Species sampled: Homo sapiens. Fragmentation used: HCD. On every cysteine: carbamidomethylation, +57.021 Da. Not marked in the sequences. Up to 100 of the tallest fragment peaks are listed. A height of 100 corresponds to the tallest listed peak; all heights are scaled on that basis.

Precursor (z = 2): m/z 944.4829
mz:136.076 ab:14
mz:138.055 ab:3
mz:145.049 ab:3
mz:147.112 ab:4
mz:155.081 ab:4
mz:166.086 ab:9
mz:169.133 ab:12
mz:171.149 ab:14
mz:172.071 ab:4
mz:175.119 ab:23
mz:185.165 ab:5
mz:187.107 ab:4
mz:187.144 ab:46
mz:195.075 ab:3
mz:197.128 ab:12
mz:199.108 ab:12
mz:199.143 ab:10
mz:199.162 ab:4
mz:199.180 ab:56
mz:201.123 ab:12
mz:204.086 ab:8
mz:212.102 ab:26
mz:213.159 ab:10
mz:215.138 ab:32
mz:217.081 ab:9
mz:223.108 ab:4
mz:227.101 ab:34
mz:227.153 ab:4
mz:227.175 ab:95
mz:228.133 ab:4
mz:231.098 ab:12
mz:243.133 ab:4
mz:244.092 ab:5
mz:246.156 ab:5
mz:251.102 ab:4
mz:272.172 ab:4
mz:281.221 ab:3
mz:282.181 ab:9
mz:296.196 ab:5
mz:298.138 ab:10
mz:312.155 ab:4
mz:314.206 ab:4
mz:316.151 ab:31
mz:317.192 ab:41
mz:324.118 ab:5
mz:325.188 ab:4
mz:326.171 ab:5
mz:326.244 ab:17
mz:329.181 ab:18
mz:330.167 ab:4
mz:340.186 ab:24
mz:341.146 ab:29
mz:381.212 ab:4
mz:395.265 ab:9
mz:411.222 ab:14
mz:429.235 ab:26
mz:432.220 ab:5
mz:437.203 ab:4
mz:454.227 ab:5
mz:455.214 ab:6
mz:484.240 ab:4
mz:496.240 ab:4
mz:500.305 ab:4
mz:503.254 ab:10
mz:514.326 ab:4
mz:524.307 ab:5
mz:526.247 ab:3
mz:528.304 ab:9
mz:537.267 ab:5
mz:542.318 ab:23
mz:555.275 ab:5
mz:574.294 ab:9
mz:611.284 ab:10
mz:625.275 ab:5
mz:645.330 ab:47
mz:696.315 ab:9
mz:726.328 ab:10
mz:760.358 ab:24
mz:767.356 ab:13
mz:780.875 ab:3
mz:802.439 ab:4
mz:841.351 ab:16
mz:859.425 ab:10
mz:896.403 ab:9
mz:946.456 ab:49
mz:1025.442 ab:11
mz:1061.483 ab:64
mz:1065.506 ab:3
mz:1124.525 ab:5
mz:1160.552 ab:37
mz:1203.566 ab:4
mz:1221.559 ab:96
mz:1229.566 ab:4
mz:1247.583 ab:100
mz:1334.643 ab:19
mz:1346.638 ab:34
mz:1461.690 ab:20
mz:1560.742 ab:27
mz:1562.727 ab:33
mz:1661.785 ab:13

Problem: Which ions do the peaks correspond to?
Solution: {"y1+ +R": 175.119, "y2+ +A": 246.156, "y3+ +A": 317.192, "y4+ +D": 432.220, "y5+ +A": 503.254, "y6+ +A": 574.294, "y7+ +A": 645.330, "y8+ +D": 760.358, "y9+ +V": 859.425, "y10+ +S": 946.456, "y11+ +D": 1061.483, "y12+ +V": 1160.552, "y13+ +S": 1247.583, "y15+ +DV": 1461.690, "y16+ +T": 1562.727, "y17+ +V": 1661.785, "b2+ +IL": 227.175, "b3+ +V": 326.244, "b5+ +TD": 542.318, "y13-H2O+": 1229.566, "b5-H2O+": 524.307, "a2+": 199.180, "a5+": 514.326, "LV-CO internal": 185.165, "VS internal": 187.107, "VT internal": 201.123, "LV internal": 213.159, "TD internal": 217.081, "LVT-H2O internal": 296.196, "VTD-H2O internal": 298.138, "LVT internal": 314.206, "VTD internal": 316.151, "LVTD internal": 429.235}

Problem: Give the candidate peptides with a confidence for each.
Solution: ILVTDVSVDSVDAAADAAR
Confidence in the match: secure
Other candidates: none in contention
Another precursor seems to contribute: TINPELPVEEAAEDYAK, charge 2, m/z 944.96; its peaks: y1+ 147.112, b2+ 215.138, b3+ 329.181, y3+ 381.212, y4+ 496.240, b5+ 555.275, y6+ 696.315, y7+ 767.356, y8+ 896.403, y9+ 1025.442, y11+ 1221.559, y12+ 1334.643, y14+ 1560.742